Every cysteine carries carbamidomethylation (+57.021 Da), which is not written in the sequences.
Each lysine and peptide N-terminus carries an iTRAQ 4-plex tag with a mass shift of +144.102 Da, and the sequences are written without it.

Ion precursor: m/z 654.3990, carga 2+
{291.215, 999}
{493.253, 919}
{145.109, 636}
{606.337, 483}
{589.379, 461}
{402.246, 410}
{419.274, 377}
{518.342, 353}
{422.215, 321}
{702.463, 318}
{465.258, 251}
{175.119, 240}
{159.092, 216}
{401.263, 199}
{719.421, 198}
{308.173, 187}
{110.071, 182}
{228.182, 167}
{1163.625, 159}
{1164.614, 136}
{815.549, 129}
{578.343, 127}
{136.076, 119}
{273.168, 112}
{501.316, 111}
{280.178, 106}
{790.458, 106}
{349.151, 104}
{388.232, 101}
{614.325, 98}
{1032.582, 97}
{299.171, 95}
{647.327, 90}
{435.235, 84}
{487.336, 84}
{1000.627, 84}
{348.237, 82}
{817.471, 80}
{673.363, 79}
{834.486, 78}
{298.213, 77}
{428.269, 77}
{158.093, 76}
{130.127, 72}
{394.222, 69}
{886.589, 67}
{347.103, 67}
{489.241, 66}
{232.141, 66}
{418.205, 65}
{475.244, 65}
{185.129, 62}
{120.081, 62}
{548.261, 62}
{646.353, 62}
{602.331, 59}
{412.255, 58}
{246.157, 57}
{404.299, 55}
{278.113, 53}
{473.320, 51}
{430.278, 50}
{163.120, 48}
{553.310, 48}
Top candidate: YNALLAVQK
Estimated confidence: firm, 99%
Other candidates: -
Formula: C55[13C]6H102N14[15N]2O15
Precursor mass error: -1.4 ppm
Bonds covered: 8 of 8
Source protein: V-type proton ATPase subunit H (Atp6v1h, Q8BVE3)
Location: 450-458
Precursor neutral mass: 1306.783 Da
Stretches of unproven order: none
Peak labels:
| m/z | ion |
|---|---|
| 136.076 | Imm-Y |
| 145.109 | whole tag |
| 185.129 | AL internal |
| 280.178 | a1 |
| 291.215 | y1 |
| 298.213 | ALL internal |
| 299.171 | NAL internal |
| 308.173 | b1 |
| 394.222 | a2 |
| 401.263 | y2-H2O |
| 402.246 | y2-NH3 |
| 412.255 | NALL internal |
| 419.274 | y2 |
| 422.215 | b2 |
| 465.258 | a3 |
| 475.244 | b3-H2O |
| 493.253 | b3 |
| 501.316 | y3-NH3 |
| 518.342 | y3 |
| 578.343 | a4 |
| 589.379 | y4 |
| 606.337 | b4 |
| 702.463 | y5 |
| 719.421 | b5 |
| 790.458 | b6 |
| 815.549 | y6 |
| 886.589 | y7 |
| 1000.627 | y8 |

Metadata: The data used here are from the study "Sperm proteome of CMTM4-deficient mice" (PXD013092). Sample species: Mus musculus. Enzyme: trypsin. The instrument was Q Exactive.